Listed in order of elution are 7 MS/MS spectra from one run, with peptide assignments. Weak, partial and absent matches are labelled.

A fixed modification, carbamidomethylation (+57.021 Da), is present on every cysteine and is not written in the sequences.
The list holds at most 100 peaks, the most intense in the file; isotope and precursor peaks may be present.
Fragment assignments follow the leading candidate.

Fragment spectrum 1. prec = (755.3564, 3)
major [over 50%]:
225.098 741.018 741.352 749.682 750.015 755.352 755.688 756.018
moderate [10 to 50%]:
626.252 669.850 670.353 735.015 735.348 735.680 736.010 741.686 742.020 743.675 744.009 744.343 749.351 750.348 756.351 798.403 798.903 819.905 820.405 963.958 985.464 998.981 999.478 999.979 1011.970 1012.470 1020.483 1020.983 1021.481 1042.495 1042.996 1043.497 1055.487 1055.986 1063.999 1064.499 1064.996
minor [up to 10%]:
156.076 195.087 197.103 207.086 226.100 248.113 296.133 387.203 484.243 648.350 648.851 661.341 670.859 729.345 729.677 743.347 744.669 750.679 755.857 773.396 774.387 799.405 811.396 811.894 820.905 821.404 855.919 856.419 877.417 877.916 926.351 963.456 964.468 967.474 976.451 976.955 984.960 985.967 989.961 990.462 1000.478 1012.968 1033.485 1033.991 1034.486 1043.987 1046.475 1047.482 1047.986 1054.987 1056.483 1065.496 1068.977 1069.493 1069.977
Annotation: 773.40 (y(8)), 387.20 (y(8)^2), 967.47 (y(10) +GH), 484.24 (y(10)^2), 669.85 (y(13)^2 +TIR[Deamidated]), 819.91 (y(16)^2 +GQD), 877.42 (y(17)^2 +D), 984.96 (y(19)^2 +SQ), 1020.48 (y(20)^2 +A), 1064.00 (y(21)^2 +S), 225.10 (b(2) +HS), 296.13 (b(3) +A), 626.25 (b(6) +SQD), 926.35 (b(9) +GQD), 661.34 (y(13)-NH3^2), 811.40 (y(16)-NH3^2), 976.45 (y(19)-NH3^2), 1011.97 (y(20)-NH3^2), 1054.99 (y(21)-H2O^2), 1055.49 (y(21)-NH3^2), 207.09 (b(2)-H2O), 197.10 (a(2)), 749.35 (parent-H2O^3), 749.68 (parent-NH3^3), 755.35 (parent^3), 195.09 (internal GH), 226.10 (b(2)+i), 670.35 (y(13)^2+i), 670.86 (y(13)^2+2i), 750.02 (parent-NH3^3+i), 750.35 (parent-NH3^3+2i), 750.68 (parent-NH3^3+3i), 755.69 (parent^3+i), 756.02 (parent^3+2i), 756.35 (parent^3+3i), 811.89 (y(16)-NH3^2+i), 820.41 (y(16)^2+i), 820.91 (y(16)^2+2i), 821.40 (y(16)^2+3i), 877.92 (y(17)^2+i), 976.96 (y(19)-NH3^2+i), 985.46 (y(19)^2+i), 985.97 (y(19)^2+2i), 1012.47 (y(20)-NH3^2+i), 1012.97 (y(20)-NH3^2+2i), 1020.98 (y(20)^2+i), 1021.48 (y(20)^2+2i), 1055.99 (y(21)-NH3^2+i), 1056.48 (y(21)-NH3^2+2i), 1064.50 (y(21)^2+i), 1065.00 (y(21)^2+2i), 1065.50 (y(21)^2+3i)
Leading candidate: HSASQDGQDTIR[Deamidated]GHPGSSRGGR, probability 90%
PTMs: citrullination on R12
Cleavages seen: 8 of 21
Species: Homo sapiens

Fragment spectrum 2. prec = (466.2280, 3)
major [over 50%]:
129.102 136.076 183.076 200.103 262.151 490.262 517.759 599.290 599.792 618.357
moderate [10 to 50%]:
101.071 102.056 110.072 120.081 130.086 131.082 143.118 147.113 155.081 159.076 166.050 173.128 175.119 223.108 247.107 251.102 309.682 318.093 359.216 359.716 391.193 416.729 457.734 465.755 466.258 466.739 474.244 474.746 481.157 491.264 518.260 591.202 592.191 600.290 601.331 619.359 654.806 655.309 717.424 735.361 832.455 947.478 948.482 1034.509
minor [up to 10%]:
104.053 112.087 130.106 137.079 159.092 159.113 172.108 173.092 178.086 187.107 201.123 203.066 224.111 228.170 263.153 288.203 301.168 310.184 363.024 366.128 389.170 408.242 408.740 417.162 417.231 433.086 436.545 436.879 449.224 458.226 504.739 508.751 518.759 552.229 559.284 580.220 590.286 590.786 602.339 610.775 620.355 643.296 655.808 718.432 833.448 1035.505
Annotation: 175.12 (y(1) +R), 262.15 (y(2) +S), 391.19 (y(3) +E), 490.26 (y(4) +V), 618.36 (y(5) +K), 309.68 (y(5)^2), 717.42 (y(6) +V), 359.22 (y(6)^2), 832.46 (y(7) +D), 416.73 (y(7)^2), 947.48 (y(8) +D), 474.24 (y(8)^2), 1034.51 (y(9) +S), 517.76 (y(9)^2), 599.29 (y(10)^2 +Y), 200.10 (b(2) +AQ), 601.33 (y(5)-NH3), 301.17 (y(5)-NH3^2), 508.75 (y(9)-H2O^2), 590.29 (y(10)-H2O^2), 654.81 (y(11)-NH3^2), 183.08 (b(2)-NH3), 172.11 (a(2)), 203.07 (internal SD), 223.11 (internal YS-CO), 228.17 (internal VK), 251.10 (internal YS), 318.09 (internal SDD), 366.13 (internal YSD), 417.16 (internal SDDV), 458.23 (internal DDVK), 481.16 (internal YSDD), 101.07 (imm Q), 102.06 (imm E), 112.09 (imm R-NH3), 136.08 (imm Y), 137.08 (imm Y+i), 224.11 (internal YS-CO+i), 263.15 (y(2)+i), 310.18 (y(5)^2+i), 359.72 (y(6)^2+i), 417.23 (y(7)^2+i), 474.75 (y(8)^2+i), 491.26 (y(4)+i), 518.26 (y(9)^2+i), 518.76 (y(9)^2+2i), 590.79 (y(10)-H2O^2+i), 599.79 (y(10)^2+i), 600.29 (y(10)^2+2i), 602.34 (y(5)-NH3+i), 619.36 (y(5)+i), 655.31 (y(11)-NH3^2+i), 655.81 (y(11)-NH3^2+2i), 718.43 (y(6)+i), 948.48 (y(8)+i), 1035.51 (y(9)+i)
Leading candidate: AQYSDDVKVESR, probability 99%
PTMs: none
Cleavages seen: 10 of 11
Species: Homo sapiens

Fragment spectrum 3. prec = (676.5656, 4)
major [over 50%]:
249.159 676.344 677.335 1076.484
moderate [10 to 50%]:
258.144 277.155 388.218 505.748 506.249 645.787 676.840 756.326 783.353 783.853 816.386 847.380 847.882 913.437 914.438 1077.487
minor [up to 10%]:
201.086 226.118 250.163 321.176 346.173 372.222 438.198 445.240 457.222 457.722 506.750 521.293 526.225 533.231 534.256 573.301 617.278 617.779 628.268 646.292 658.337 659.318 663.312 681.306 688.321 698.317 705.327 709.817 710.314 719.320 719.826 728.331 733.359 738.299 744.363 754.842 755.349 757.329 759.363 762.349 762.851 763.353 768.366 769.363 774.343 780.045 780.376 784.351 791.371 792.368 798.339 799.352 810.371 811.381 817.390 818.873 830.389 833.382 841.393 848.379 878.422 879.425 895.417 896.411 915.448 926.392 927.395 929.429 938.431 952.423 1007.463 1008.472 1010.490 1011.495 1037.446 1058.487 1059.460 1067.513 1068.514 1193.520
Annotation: 388.22 (y(4)), 573.30 (y(6) +GQ), 688.32 (y(7) +D), 759.36 (y(8) +A), 816.39 (y(9) +G), 913.44 (y(10) +P), 457.22 (y(10)^2), 1010.49 (y(11) +P), 505.75 (y(11)^2), 1067.51 (y(12) +G), 534.26 (y(12)^2), 756.33 (b(8)), 926.39 (b(10) +P[Oxidation]G), 1193.52 (b(13) +PP[Oxidation]G), 645.79 (b(14)^2 +P), 681.31 (b(15)^2 +A), 709.82 (b(16)^2 +G), 783.35 (b(17)^2 +F), 818.87 (b(18)^2 +A), 847.38 (b(19)^2 +G), 258.14 (y(3)-NH3), 799.35 (y(9)-NH3), 895.42 (y(10)-H2O), 663.31 (y(15)-NH3^2), 1058.49 (y(24)-H2O^2), 774.34 (b(17)-H2O^2), 728.33 (a(8)), 226.12 (internal GPA), 438.20 (internal P[Oxidation]GPP[Oxidation]G), 526.23 (internal PGADGQ), 628.27 (internal P[Oxidation]GDRGE), 457.72 (y(10)^2+i), 506.25 (y(11)^2+i), 506.75 (y(11)^2+2i), 646.29 (b(14)^2+i), 710.31 (b(16)^2+i), 757.33 (b(8)+i), 783.85 (b(17)^2+i), 784.35 (b(17)^2+2i), 817.39 (y(9)+i), 847.88 (b(19)^2+i), 848.38 (b(19)^2+2i), 914.44 (y(10)+i), 915.45 (y(10)+2i), 927.40 (b(10)+i), 1011.50 (y(11)+i), 1068.51 (y(12)+i)
Leading candidate: GAP[Oxidation]GDRGEP[Oxidation]GPP[Oxidation]GPAGFAGPPGADGQP[Oxidation]GAK, probability 70%

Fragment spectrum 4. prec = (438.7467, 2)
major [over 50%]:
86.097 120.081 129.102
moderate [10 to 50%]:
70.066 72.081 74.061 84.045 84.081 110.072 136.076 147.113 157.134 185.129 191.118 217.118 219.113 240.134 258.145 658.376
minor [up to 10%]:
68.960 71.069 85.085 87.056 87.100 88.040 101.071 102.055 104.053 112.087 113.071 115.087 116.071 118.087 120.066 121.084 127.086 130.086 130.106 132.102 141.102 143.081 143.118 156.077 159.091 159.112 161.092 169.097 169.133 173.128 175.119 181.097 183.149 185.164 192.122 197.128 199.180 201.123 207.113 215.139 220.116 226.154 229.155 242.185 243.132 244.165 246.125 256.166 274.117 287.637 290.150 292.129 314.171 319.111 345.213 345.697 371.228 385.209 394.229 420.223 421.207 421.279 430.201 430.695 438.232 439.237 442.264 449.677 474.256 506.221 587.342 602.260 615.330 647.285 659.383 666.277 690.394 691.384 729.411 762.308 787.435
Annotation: 120.07 (y(1) +T), 217.12 (y(2) +P), 345.21 (y(3) +K), 474.26 (y(4) +E), 587.34 (y(5) +L), 658.38 (y(6) +A), 729.41 (y(7) +A), 219.11 (b(2) +FA), 290.15 (b(3) +A), 102.06 (y(1)-H2O), 191.12 (a(2)), 115.09 (internal AA-CO), 143.08 (internal AA), 157.13 (internal AL-CO), 185.13 (internal AL), 215.14 (internal LE-CO), 226.15 (internal KP), 240.13 (internal EK-H2O), 243.13 (internal LE), 256.17 (internal AAL), 258.15 (internal EK), 314.17 (internal ALE), 371.23 (internal LEK), 385.21 (internal AALE), 442.26 (internal ALEK), 70.07 (imm P), 74.06 (imm T), 84.05 (imm E-H2O), 84.08 (imm K-NH3), 86.10 (imm L/I), 120.08 (imm F), 71.07 (imm P+i), 85.09 (imm K-NH3+i), 87.10 (imm L/I+i), 121.08 (imm F+i), 192.12 (a(2)+i), 220.12 (b(2)+i), 659.38 (y(6)+i)
Leading candidate: FAALEKPT, probability 90%
PTMs: none
Cleavages seen: 7 of 7
Species: Homo sapiens

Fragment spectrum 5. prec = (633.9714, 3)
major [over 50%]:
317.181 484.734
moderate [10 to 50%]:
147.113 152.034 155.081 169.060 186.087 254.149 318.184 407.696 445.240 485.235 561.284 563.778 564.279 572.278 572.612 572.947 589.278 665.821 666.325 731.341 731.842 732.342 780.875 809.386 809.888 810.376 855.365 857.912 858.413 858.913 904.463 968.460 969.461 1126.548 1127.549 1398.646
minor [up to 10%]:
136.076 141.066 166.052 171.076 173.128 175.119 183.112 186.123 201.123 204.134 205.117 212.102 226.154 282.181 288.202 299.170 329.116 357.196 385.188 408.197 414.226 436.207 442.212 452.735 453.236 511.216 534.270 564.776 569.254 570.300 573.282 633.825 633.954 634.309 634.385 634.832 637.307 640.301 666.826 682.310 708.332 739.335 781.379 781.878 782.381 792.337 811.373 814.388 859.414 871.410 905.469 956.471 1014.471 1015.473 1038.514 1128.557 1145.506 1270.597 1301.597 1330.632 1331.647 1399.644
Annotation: 147.11 (y(1) +K), 204.13 (y(2) +G), 317.18 (y(3) +P[Oxidation]), 445.24 (y(5) +GA), 956.47 (y(10)), 1126.55 (y(12) +P[Oxidation]G), 563.78 (y(12)^2), 637.31 (y(13)^2 +F), 1330.63 (y(14) +G), 665.82 (y(14)^2), 780.88 (y(16)^2 +VM), 809.39 (y(17)^2 +G), 857.91 (y(18)^2 +P), 572.28 (y(18)^3), 186.09 (b(2) +GQ), 186.12 (y(2)-H2O), 299.17 (y(3)-H2O), 169.06 (b(2)-NH3), 254.15 (internal PGV), 385.19 (internal PGVM), 442.21 (internal PGVMG), 589.28 (internal PGVMGF), 318.18 (y(3)+i), 564.28 (y(12)^2+i), 564.78 (y(12)^2+2i), 572.61 (y(18)^3+i), 572.95 (y(18)^3+2i), 573.28 (y(18)^3+3i), 666.33 (y(14)^2+i), 666.83 (y(14)^2+2i), 781.38 (y(16)^2+i), 781.88 (y(16)^2+2i), 782.38 (y(16)^2+3i), 809.89 (y(17)^2+i), 858.41 (y(18)^2+i), 858.91 (y(18)^2+2i), 859.41 (y(18)^2+3i), 1127.55 (y(12)+i), 1128.56 (y(12)+2i)
Leading candidate: GQPGVMGFP[Oxidation]GPKGNDGAP[Oxidation]GK, probability 75%

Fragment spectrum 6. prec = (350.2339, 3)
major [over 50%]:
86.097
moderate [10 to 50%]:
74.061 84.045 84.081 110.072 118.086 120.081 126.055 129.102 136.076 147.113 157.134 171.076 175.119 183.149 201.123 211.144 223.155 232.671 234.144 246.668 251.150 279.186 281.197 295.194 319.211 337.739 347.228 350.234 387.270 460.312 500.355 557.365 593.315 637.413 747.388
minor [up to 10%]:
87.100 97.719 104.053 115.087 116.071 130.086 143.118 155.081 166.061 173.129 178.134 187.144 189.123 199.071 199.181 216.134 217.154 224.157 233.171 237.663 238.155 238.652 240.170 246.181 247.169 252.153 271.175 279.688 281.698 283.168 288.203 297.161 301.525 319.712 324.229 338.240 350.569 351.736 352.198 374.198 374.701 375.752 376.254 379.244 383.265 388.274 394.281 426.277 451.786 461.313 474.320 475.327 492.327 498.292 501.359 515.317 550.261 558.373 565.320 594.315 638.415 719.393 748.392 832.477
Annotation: 147.11 (y(1) +K), 74.06 (y(1)^2), 234.14 (y(2) +S), 347.23 (y(3) +L), 460.31 (y(4) +L), 557.37 (y(5) +P), 279.19 (y(5)^2), 224.16 (y(6)^3 +L), 251.15 (b(2) +HI), 379.24 (b(3) +K), 492.33 (b(4) +L), 246.67 (b(4)^2), 295.19 (b(5)^2 +P), 129.10 (y(1)-H2O), 130.09 (y(1)-NH3), 216.13 (y(2)-H2O), 474.32 (b(4)-H2O), 237.66 (b(4)-H2O^2), 238.16 (b(4)-NH3^2), 223.16 (a(2)), 350.23 (parent^3), 324.23 (internal LPL), 84.08 (imm K-NH3), 86.10 (imm L/I), 110.07 (imm H), 87.10 (imm L/I+i), 247.17 (b(4)^2+i), 252.15 (b(2)+i), 279.69 (y(5)^2+i), 350.57 (parent^3+i), 461.31 (y(4)+i), 475.33 (b(4)-H2O+i), 558.37 (y(5)+i)
Leading candidate: HIKLPLLSK, probability 99%
PTMs: none
Cleavages seen: 7 of 8
Species: Homo sapiens

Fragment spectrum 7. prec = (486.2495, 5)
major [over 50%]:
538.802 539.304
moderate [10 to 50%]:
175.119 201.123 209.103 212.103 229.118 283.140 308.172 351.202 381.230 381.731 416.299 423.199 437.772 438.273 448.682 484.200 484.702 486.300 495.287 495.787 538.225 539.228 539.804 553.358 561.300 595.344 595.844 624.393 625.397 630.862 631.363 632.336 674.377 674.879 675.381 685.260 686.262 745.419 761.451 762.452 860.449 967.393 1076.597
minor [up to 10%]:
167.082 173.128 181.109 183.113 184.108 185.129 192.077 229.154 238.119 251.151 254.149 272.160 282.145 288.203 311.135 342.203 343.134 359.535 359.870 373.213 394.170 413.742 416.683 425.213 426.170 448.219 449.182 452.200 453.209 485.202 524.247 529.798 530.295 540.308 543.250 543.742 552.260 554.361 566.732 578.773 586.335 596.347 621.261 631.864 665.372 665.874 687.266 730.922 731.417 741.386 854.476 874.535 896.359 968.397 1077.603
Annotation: 175.12 (y(1) +R), 288.20 (y(2) +L), 416.30 (y(3) +K), 553.36 (y(4) +H), 624.39 (y(5) +A), 761.45 (y(6) +H), 381.23 (y(6)^2), 874.54 (y(7) +L), 437.77 (y(7)^2), 495.29 (y(8)^2 +D), 1076.60 (y(9) +S), 538.80 (y(9)^2), 359.54 (y(9)^3), 595.34 (y(10)^2 +L), 630.86 (y(11)^2 +A), 674.38 (y(12)^2 +S), 730.92 (y(13)^2 +L), 209.10 (b(2) +AH), 308.17 (b(3) +V), 423.20 (b(4) +D), 212.10 (b(4)^2), 538.23 (b(5) +D), 685.26 (b(6) +M[Oxidation]), 343.13 (b(6)^2), 896.36 (b(8) +PN), 448.68 (b(8)^2), 967.39 (b(9) +A), 484.20 (b(9)^2), 529.80 (y(9)-H2O^2), 586.34 (y(10)-H2O^2), 665.37 (y(12)-H2O^2), 621.26 (b(6)-CH4SO), 181.11 (a(2)), 173.13 (internal LS-CO), 183.11 (internal LS-H2O), 185.13 (internal AL), 201.12 (internal LS), 229.12 (internal DL), 251.15 (internal LH), 254.15 (internal ALS-H2O), 272.16 (internal ALS), 283.14 (internal PNA), 453.21 (internal SDLH), 359.87 (y(9)^3+i), 381.73 (y(6)^2+i), 438.27 (y(7)^2+i), 449.18 (b(8)^2+i), 484.70 (b(9)^2+i), 485.20 (b(9)^2+2i), 495.79 (y(8)^2+i), 530.30 (y(9)-H2O^2+i), 539.23 (b(5)+i), 539.30 (y(9)^2+i), 539.80 (y(9)^2+2i), 540.31 (y(9)^2+3i), 554.36 (y(4)+i), 595.84 (y(10)^2+i), 596.35 (y(10)^2+2i), 625.40 (y(5)+i), 631.36 (y(11)^2+i), 631.86 (y(11)^2+2i), 665.87 (y(12)-H2O^2+i), 674.88 (y(12)^2+i), 675.38 (y(12)^2+2i), 686.26 (b(6)+i), 687.27 (b(6)+2i), 731.42 (y(13)^2+i), 762.45 (y(6)+i), 968.40 (b(9)+i), 1077.60 (y(9)+i)
Leading candidate: AHVDDM[Oxidation]PNALSALSDLHAHKLR, probability 99%
PTMs: oxidation on M6
Cleavages seen: 19 of 21
Species: Homo sapiens

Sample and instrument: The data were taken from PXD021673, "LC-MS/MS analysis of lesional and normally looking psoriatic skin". The sample was obtained from Homo sapiens. Punch biopsies homogenised in liquid nitrogen, SDC lysis with TCEP/chloroacetamide, trypsin digestion, SDB-RPS StageTip cleanup; nano-LC on C18 column (55 min gradient), Q Exactive Plus DDA with HCD, label-free MaxQuant quantification. Conditions of this sample: material: healthy skin; clinical group: healthy volunteer. The proteins had been digested by trypsin. Fragmentation | HCD.